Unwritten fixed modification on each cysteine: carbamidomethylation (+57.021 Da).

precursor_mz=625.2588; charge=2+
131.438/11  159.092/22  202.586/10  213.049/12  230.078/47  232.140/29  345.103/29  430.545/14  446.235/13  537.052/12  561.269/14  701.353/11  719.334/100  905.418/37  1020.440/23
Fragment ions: 719.334 -> y7; 230.078 -> b2; 905.418 -> y8; 345.103 -> b3; 232.140 -> y2; 1020.440 -> y9; 159.092 -> imm. W; 561.269 -> y5; 446.235 -> y4; 213.049 -> b2-NH3
Suggested sequence: NDDWSADVDGR (99%)
PTMs: none | Chemical formula: C50H72N16O22 | Calculated monoisotopic mass: 1248.5007 Da | Share of listed intensity explained: 85% | Bond coverage: 6 of 10 | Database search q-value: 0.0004 | Source protein: Pyruvate kinase (BV898_00505, A0A1W0XDL4) | Taxon: Hypsibius exemplaris | Precursor neutral mass: 1248.503 Da | Residues whose order the peaks leave open: N1-D2, S5-A6, V8-D9, G10-R11

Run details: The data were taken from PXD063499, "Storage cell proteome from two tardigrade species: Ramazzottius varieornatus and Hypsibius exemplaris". Species in the dataset: Ramazzottius varieornatus and Hypsibius exemplaris. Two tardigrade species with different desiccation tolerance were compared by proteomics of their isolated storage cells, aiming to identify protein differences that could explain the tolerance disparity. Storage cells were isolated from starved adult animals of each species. Sample details: material: storage cells; treatment: starved 48 h. Protease used: trypsin. Spectra from Orbitrap Exploris 480, fragmentation method HCD.